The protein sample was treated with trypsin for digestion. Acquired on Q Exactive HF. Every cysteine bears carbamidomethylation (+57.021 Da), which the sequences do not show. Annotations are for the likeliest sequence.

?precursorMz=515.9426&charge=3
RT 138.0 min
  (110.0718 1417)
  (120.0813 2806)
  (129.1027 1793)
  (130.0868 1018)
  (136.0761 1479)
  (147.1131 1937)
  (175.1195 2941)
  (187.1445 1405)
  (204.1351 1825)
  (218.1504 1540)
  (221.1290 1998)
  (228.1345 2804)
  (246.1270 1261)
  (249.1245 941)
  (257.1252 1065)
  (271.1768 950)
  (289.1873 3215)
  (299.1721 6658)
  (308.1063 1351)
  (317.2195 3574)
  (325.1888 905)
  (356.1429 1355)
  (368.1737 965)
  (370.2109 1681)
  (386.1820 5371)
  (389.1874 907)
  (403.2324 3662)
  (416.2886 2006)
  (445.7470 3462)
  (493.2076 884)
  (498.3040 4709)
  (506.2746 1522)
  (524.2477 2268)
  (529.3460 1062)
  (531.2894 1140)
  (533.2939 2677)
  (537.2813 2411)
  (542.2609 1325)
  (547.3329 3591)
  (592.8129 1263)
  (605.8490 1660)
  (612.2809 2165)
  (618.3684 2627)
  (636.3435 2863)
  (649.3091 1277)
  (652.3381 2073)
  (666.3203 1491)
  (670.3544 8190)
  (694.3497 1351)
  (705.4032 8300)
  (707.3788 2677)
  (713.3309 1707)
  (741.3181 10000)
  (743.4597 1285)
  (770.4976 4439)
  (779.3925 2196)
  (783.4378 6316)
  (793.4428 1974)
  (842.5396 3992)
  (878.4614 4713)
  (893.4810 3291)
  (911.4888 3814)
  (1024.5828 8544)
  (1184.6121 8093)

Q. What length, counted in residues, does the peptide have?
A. The peptide is 13 residues long.

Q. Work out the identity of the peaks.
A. y(1)+ +K = 147.1131, y(3)+ +AV = 317.2195, y(5)+ +TD = 533.2939, y(6)+ +H = 670.3544, y(7)+ +L = 783.4378, y(8)+ +Q = 911.4888, y(9)+ +L = 1024.5828, y(10)+ +C = 1184.6121, y(10)++ = 592.8129, y(1)-H2O+ = 129.1027, y(1)-NH3+ = 130.0868, y(6)-H2O+ = 652.3381, y(8)-H2O+ = 893.4810, a(2)+ = 187.1445, imm. H = 110.0718, imm. F = 120.0813

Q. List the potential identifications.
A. ITFCLQLHTDAVK - 99%
Apparently also in the isolation window: TFHPEEVSAMVLGK, charge 3, m/z 515.60; its peaks: y(2)+ = 204.1351, b(2)+ = 249.1245, b(3)+ = 386.1820, y(4)+ = 416.2886, b(5)+ = 612.2809, y(6)+ = 618.3684, y(7)+ = 705.4032, b(6)+ = 741.3181